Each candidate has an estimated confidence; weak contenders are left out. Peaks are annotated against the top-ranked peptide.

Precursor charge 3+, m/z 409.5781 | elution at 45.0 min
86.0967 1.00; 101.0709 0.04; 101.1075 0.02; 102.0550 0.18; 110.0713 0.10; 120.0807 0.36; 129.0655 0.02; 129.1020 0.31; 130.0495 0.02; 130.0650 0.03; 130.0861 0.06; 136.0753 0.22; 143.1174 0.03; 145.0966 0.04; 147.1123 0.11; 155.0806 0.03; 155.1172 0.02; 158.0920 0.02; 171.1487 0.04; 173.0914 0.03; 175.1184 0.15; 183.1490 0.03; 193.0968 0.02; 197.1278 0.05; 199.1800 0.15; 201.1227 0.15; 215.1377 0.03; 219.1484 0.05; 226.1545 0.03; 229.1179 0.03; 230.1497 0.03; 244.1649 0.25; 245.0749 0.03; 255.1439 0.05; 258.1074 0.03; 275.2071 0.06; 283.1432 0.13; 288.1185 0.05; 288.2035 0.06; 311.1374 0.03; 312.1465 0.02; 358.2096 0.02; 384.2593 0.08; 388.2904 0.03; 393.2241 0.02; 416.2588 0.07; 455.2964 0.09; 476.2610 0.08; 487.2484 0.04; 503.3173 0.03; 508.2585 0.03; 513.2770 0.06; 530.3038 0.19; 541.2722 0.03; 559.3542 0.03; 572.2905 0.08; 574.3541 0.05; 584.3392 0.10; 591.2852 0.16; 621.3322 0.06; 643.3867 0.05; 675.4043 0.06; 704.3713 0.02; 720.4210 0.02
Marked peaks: 86.0967 Imm-L/I | 101.0709 Imm-Q | 101.1075 a1 | 102.0550 Imm-E | 158.0920 y1-NH3 | 175.1184 y1 | 219.1484 b5-H2O 2+ | 288.2035 y2 | 384.2593 b4 | 416.2588 y3 | 455.2964 b5 | 513.2770 y4-NH3 | 530.3038 y4 | 584.3392 b6 | 643.3867 y5
Candidates:
  KALAAELNQLR, probability 0.99
PTMs: none; Monoisotopic mass: 1225.7143 Da; Mass error: -1.5 ppm; Cleavages seen: 7 of 10; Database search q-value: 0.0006; From protein: Glial fibrillary acidic protein (GFAP, P14136); Location: 95-105; Taxon: Homo sapiens; Observed mass: 1225.712 Da

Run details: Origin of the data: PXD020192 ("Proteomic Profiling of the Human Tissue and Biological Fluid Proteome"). Sample organism: Homo sapiens. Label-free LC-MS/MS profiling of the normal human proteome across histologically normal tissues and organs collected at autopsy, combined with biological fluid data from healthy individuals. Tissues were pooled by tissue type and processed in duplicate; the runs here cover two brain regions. Recorded for this sample: material: medulla oblongata; clinical group: normal. Digested with trypsin. For these measurements the instrument was Q Exactive HF and fragmentation was done by HCD.